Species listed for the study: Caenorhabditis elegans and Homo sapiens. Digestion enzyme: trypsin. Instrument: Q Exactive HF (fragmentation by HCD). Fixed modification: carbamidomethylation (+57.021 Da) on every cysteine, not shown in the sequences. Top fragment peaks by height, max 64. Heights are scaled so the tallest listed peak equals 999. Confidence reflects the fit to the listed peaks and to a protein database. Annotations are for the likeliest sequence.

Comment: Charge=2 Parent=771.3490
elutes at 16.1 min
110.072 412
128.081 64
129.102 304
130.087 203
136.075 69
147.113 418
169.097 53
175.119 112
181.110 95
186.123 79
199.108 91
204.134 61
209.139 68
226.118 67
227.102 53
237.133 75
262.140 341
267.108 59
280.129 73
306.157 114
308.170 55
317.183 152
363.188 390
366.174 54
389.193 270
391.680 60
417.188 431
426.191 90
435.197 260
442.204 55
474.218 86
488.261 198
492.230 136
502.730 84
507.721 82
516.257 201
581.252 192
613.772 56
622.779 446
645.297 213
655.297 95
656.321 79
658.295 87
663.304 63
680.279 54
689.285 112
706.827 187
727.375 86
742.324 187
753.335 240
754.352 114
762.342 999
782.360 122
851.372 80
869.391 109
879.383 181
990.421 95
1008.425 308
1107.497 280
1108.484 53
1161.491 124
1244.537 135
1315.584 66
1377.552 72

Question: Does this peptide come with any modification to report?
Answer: No, there is none to report.

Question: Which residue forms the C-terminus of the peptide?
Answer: Lysine [K].

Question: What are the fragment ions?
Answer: y1 +K 147.11; y2 +D 262.14; y3 +T 363.19; y4 +E 492.23; y5 +Y 655.30; y6 +S 742.32; y7 +H 879.38; y8 +E 1008.43; y9 +V 1107.50; y10 +H 1244.54; y10^2 622.78; y11 +A 1315.58; y11^2 658.30; y12^2 +P 706.83; b2 +EP 227.10; b4 +AH 435.20; b6 +VE 663.30; y1-H2O 129.10; y1-NH3 130.09; y4-H2O 474.22; y8-H2O 990.42; y10-H2O^2 613.77; b3-H2O 280.13; b4-H2O 417.19; b5-H2O 516.26; b6-H2O 645.30; b7-H2O 782.36; b7-H2O^2 391.68; b8-H2O 869.39; b10-H2O 1161.49; b10-H2O^2 581.25; b12-H2O 1377.55; b12-H2O^2 689.29; a2 199.11; precursor-H2O^2 762.34; internal PA 169.10; internal HV-CO 209.14; internal HV 237.13; internal EH 267.11; internal PAH 306.16; internal AHV 308.17; internal HVE 366.17; immonium H 110.07; immonium Y 136.08

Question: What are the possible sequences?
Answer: EPAHVEHSYETDK
Confidence: confident

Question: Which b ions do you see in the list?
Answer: b2, b4 and b6.

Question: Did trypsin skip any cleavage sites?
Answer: None present.

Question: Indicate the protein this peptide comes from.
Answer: Large ribosomal subunit protein uL18m (mrpl-18, P34378, Caenorhabditis elegans), residues 138 to 150.